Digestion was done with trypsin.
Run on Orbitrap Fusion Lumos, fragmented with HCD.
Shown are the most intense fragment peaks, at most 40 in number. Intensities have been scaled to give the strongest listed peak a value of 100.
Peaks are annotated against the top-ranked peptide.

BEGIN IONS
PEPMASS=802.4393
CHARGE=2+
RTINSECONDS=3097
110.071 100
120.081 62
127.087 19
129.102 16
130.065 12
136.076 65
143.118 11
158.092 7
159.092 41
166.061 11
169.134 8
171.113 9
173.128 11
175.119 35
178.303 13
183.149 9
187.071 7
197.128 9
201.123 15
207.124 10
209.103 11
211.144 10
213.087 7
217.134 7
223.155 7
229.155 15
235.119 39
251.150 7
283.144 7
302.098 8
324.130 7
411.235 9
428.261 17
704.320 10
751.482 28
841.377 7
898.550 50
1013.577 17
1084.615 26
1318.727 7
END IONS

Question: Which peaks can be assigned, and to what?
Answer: y(1) +R (175.12) | y(4) +PVG (428.26) | y(7) +PLI (751.48) | y(8) +F (898.55) | y(9) +D (1013.58) | y(10) +A (1084.62) | y(12) +PH (1318.73) | y(1)-NH3 (158.09) | y(4)-NH3 (411.24) | internal PV-CO (169.13) | internal PL-CO (183.15) | internal AD (187.07) | internal PV (197.13) | internal PH-CO (207.12) | internal HA (209.10) | internal PL (211.14) | internal PH (235.12) | internal HAD (324.13) | immonium H (110.07) | immonium F (120.08) | immonium W (159.09)

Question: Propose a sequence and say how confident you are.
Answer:
1. VWPHADFPLIPVGR [99%]

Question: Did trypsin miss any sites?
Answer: Count: 0.

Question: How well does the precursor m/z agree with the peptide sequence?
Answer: Referenced to the computed m/z of 802.4408, the error is -1.9 ppm.

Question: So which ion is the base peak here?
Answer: Identity of m/z 110.071: immonium H - the immonium ion of histidine.